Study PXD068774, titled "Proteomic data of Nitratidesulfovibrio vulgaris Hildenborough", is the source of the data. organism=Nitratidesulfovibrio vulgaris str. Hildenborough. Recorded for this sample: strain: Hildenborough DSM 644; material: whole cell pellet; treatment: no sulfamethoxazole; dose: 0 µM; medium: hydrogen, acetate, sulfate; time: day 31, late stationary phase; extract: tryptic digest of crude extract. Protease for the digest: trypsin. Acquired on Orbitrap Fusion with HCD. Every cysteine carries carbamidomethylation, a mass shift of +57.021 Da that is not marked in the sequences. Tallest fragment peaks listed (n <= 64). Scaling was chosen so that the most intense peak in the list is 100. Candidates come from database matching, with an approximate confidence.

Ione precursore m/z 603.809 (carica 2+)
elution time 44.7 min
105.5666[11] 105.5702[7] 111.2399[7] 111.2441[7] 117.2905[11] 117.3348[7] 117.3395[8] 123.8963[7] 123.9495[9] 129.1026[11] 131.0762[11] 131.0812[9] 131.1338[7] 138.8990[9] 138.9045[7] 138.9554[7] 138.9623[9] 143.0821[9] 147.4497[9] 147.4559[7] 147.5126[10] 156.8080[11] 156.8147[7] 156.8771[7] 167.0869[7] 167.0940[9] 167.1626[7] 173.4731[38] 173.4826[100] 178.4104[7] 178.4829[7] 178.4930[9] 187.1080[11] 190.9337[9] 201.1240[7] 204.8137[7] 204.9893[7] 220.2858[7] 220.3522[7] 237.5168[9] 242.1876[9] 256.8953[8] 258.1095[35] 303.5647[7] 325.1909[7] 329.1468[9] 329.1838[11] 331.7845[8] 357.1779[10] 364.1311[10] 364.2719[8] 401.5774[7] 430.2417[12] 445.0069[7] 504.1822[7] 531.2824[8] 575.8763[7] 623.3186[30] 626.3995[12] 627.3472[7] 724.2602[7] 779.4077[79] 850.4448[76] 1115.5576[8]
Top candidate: AADVAGVTEFAR - 90%
Modifications: none
Molecular formula: C52H83N15O18
Calculated mass: 1205.6041 Da
Explained intensity: 30%
Cleavages seen: 5 of 11
Source protein: ABC transporter, ATP-binding protein/permease protein (DVU_1017, Q72DB2)
Position in protein: 634-645
Organism: Nitratidesulfovibrio vulgaris
Precursor neutral mass: 1205.603 Da
Identified fragments:
- 779.4077: y7
- 850.4448: y8
- 258.1095: b3
- 623.3186: y5
- 329.1838: a4
- 357.1779: b4
- 143.0821: b2